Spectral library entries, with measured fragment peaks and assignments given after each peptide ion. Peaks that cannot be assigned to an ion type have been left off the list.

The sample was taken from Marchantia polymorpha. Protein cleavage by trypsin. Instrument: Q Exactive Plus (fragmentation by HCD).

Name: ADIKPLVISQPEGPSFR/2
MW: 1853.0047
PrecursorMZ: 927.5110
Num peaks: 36
101.071 1 immonium Q
120.081 2 immonium F
175.118 5 y1
183.149 3 int PL-CO
185.165 2 int LV-CO
187.071 1 b2
211.144 5 int PL
213.160 2 int LV
242.186 13 int IK
272.161 2 a3
300.155 6 b3
310.212 5 int PLV
339.240 1 int IKP
410.241 3 b4-H2O
428.253 3 b4
438.310 3 int KPLV
525.304 1 b5
563.292 8 y5
620.372 1 b6-H2O
638.388 4 b6
709.462 1 a7
713.887 13 y13^2
737.453 7 b7
768.931 1 y14-H2O^2
777.934 14 y14^2
789.387 20 y7
834.476 19 y15^2
850.535 4 b8
917.451 4 y8
1004.476 18 y9
1065.636 3 b10
1117.561 24 y10
1216.629 10 y11
1291.724 1 b12
1329.716 4 y12
1426.766 100 y13
P(correct): 99%

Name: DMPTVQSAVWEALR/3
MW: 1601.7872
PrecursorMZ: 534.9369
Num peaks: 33
101.071 6 immonium Q
102.055 5 immonium E
104.053 6 immonium M
158.092 7 y1-NH3
159.091 49 immonium W
171.113 11 int AV
175.119 34 y1
181.097 19 int PT-H2O
185.129 5 int AL
199.108 15 int PT
219.080 67 a2
247.075 16 b2
280.165 14 int PTV-H2O
288.202 10 y2
298.176 6 int PTV
329.170 29 y5-NH3^2
337.683 5 y5^2
342.212 6 y3-NH3
359.240 35 y3
386.204 5 int VQSA
426.234 19 int PTVQ
427.163 5 b4-H2O
488.283 49 y4
513.264 8 int PTVQS
526.231 9 b5-H2O
584.303 7 int PTVQSA
674.361 100 y5
678.861 4 y12^2
773.432 36 y6
844.461 10 y7
931.504 21 y8
1059.562 17 y9
1158.607 8 y10
P(correct): 99%

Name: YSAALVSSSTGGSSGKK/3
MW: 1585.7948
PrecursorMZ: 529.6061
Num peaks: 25
129.102 34 y1-H2O
130.086 17 y1-NH3
136.076 100 immonium Y
147.113 27 y1
223.107 28 a2
230.113 16 int SAA
233.091 11 b2-H2O
251.103 16 b2
256.165 24 int AAL
304.127 11 b3-H2O
343.196 13 int SAAL
491.743 12 y11^2
541.280 9 y12^2
563.314 9 y6
597.818 7 y13^2
620.335 23 y7
633.340 8 y14^2
660.344 8 y15-NH3^2
668.856 7 y15^2
712.369 8 y16^2
721.382 14 y8
808.412 13 y9
895.440 11 y10
982.481 47 y11
1081.539 7 y12
P(correct): 99%

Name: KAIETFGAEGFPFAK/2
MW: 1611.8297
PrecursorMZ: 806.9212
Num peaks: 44
101.107 10 a1
102.055 6 immonium E
120.081 30 immonium F
129.102 100 y1-H2O
130.086 16 y1-NH3
147.112 32 y1
157.133 9 int AI-CO
182.128 6 b2-H2O
183.112 8 b2-NH3
185.128 12 int AI
200.139 22 b2
217.133 10 int FP-CO
218.149 32 y2
243.133 8 int IE
245.128 9 int FP
295.212 13 b3-H2O
313.222 23 b3
316.164 14 int PFA
365.218 7 y3
424.254 11 b4-H2O
442.267 13 b4
462.269 97 y4
525.304 7 b5-H2O
543.313 11 b5
609.339 8 y5
666.359 20 y6
672.362 7 b6-H2O
690.380 10 b6
747.399 10 b7
795.402 12 y7
797.916 18 precursor-H2O^2
866.432 12 y8
923.458 42 y9
947.483 9 b9
1004.503 15 b10
1070.528 32 y10
1133.548 8 b11-H2O
1151.569 39 b11
1171.582 43 y11
1300.614 37 y12
1395.687 11 b13
1413.700 23 y13
1466.727 8 b14
1484.740 19 y14
P(correct): 99%

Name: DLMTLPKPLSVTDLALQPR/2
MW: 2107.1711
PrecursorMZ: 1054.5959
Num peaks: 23
104.053 7 immonium M
175.118 31 y1
197.129 10 int TL-H2O
201.124 15 a2
215.138 8 int TL
226.154 52 int PK
229.119 20 b2
272.173 16 y2
360.161 10 b3
443.194 34 b4-H2O
461.209 28 b4
556.282 27 b5-H2O
574.291 9 b5
655.379 12 y12^2
697.438 23 y6
767.945 53 y14^2
824.494 11 y15^2
913.511 9 y8
940.536 8 y17^2
997.091 13 y18^2
1309.742 69 y12
1411.750 13 b13
1534.890 100 y14
P(correct): 99%